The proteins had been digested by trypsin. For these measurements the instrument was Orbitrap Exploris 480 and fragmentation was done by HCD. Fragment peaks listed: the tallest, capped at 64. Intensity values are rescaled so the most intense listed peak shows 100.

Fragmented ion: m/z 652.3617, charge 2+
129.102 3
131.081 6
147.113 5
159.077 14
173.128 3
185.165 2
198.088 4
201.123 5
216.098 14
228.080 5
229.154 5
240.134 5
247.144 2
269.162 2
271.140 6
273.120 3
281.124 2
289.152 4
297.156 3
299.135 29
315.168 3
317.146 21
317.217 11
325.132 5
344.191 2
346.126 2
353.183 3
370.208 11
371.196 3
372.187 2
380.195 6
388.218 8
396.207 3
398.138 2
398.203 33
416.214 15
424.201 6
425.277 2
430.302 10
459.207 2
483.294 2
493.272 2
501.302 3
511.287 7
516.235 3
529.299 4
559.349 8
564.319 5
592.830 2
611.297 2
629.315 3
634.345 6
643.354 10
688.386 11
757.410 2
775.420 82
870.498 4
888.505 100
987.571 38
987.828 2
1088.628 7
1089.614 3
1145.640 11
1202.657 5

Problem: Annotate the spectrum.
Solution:
147.11,y1
317.22,y3
430.30,y4
559.35,y5
688.39,y6
775.42,y7
388.22,y7^2
888.51,y8
987.57,y9
1088.63,y10
1145.64,y11
1202.66,y12
159.08,b2
216.10,b3
317.15,b4
416.21,b5
529.30,b6
129.10,y1-18
757.41,y7-18
870.50,y8-18
564.32,y11-18^2
592.83,y12-18^2
198.09,b3-18
299.14,b4-18
398.20,b5-18
511.29,b6-18
131.08,a2
289.15,a4
501.30,a6
643.35,precursor-18^2
173.13,internal-TV-28
201.12,internal-TV
315.17,internal-GGTV
346.13,internal-SEE
459.21,internal-ISEE

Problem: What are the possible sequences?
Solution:
  TGGTVISEELGLK 0.99

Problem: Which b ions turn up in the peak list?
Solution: b2, b3, b4, b5 and b6.

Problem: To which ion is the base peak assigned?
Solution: The signal at m/z 888.505 corresponds to y8, namely the last 8 residues (ISEELGLK), charge 1+.

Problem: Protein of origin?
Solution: Chaperonin GroEL (groEL, A0A1M4XDI5, Desulfofundulus australicus), residues 295 to 307; number of other genes with the same peptide: 2.